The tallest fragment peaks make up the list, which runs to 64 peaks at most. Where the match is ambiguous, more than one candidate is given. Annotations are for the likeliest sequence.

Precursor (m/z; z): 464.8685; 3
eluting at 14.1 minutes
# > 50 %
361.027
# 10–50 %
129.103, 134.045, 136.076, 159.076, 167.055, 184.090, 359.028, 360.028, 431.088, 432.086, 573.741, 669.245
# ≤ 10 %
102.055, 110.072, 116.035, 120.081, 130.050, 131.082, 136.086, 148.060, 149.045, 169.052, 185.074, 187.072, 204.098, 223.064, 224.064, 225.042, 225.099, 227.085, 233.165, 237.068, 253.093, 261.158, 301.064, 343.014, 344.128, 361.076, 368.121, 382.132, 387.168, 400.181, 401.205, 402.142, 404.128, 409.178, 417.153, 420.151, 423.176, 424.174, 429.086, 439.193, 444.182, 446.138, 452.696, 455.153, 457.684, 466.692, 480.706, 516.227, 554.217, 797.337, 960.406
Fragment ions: 134.045 y1; 187.072 b2; 423.176 b7(2+); 466.692 b8(2+); 516.227 b9(2+); 573.741 b10(2+); 116.035 y1-18; 457.684 b8-18(2+); 159.076 a2; 368.121 int(DDH); 439.193 int(DHSV); 455.153 int(DDHS); 110.072 H immonium; 136.076 Y immonium
Plausible peptides:
#1 DAYKDDHSVDID: 99%
Modified residues: none
Chemical formula: C58H85N15O25
Theoretical neutral mass: 1391.5841 Da
Error: -0.3 ppm
Intensity explained: 22%
Neutral mass: 1391.584 Da
Specificity: one end was not made by the enzyme
Residues whose order the peaks leave open: D1-A2, Y3-H7

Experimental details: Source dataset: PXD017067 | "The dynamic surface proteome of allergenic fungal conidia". Proteins were subjected to digestion with trypsin. The instrument used was Q Exactive.